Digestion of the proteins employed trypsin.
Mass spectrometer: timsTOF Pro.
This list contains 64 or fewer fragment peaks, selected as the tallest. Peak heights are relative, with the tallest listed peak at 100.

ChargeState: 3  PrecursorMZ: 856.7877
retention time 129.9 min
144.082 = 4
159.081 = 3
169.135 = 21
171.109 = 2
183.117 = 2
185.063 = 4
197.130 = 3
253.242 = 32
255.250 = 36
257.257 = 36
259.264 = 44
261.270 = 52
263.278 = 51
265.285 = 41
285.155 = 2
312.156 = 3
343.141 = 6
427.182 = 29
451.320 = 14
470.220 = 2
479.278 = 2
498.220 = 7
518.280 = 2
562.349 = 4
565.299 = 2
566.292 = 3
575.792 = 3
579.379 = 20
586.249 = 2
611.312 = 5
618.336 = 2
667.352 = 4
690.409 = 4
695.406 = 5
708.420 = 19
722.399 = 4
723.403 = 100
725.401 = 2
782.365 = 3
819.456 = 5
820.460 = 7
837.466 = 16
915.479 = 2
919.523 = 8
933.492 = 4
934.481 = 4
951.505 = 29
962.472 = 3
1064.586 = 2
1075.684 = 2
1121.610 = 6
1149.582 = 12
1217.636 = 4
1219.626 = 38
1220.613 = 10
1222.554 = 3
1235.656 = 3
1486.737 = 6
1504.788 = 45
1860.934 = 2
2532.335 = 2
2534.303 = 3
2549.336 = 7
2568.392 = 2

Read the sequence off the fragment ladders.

Precursor m/z 856.7877 at 3+ works out to 2567.341 Da neutral mass.

Reading from the C-terminal end, the y series starts at water plus a proton (19.018):
y1 451.320: +432.302 = K(+304.21)
y2 579.379: +128.059 = Q
y3 708.420: +129.041 = E
y4 837.466: +129.046 = E
y5 951.505: +114.039 = N
y6 1064.586: +113.081 = L/I
y7 1121.610: +57.024 = G
y8 1235.656: +114.046 = N
Beyond the last y ion, up to the whole peptide (MH+): 1332.69 = a stretch of undetermined residues

From the N-terminus, the b series, with one proton (1.007) as its origin:
b2 479.278: +478.271 = a mass that would fit S + S, after taking off the terminal +304.21
b4 723.403: +244.125 = a gap that could be F + P, or L/I + M
b5 820.460: +97.057 = P
b6 919.523: +99.063 = V
b8 1149.582: +230.059 = a mass that would fit D + D
b9 1220.613: +71.031 = A
b(n) 1860.934: +640.321 = a stretch of undetermined residues
Whole peptide (MH+, less water) minus the last b ion: 689.40 = a stretch of undetermined residues

The complement of y 1235.656 lies 113.09 from b 1220.613: L/I

The steps fix <478.271><244.125>PV<230.059>ALNGLNEEQK[TMTpro], where a mass stands for residues that they leave open. L stands for leucine or isoleucine, which have the same mass.

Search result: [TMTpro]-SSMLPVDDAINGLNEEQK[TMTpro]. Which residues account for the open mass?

- [TMTpro]-SS: calculated 478.271, observed 478.271
- ML: calculated 244.125, observed 244.125
- DD: calculated 230.054, observed 230.059
Whole peptide: calculated 2567.340 Da, measured 2567.341.

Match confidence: high
Ions assigned:
723.40 → b4
951.51 → y5
427.18 → PVDD internal
169.14 → PV-28 internal
579.38 → y2
708.42 → y3
837.47 → y4
451.32 → y1
1149.58 → b8
1220.61 → b9
919.52 → b6
820.46 → b5
498.22 → PVDDA internal
1486.74 → b12-18
1121.61 → y7
695.41 → a4
819.46 → y4-18
1217.64 → y8-18
690.41 → y3-18
934.48 → y5-17
562.35 → y2-17
933.49 → y5-18
197.13 → PV internal
1235.66 → y8
312.16 → PVD internal
618.34 → y8^2
285.16 → ING internal
479.28 → b2
1064.59 → y6
1860.93 → b15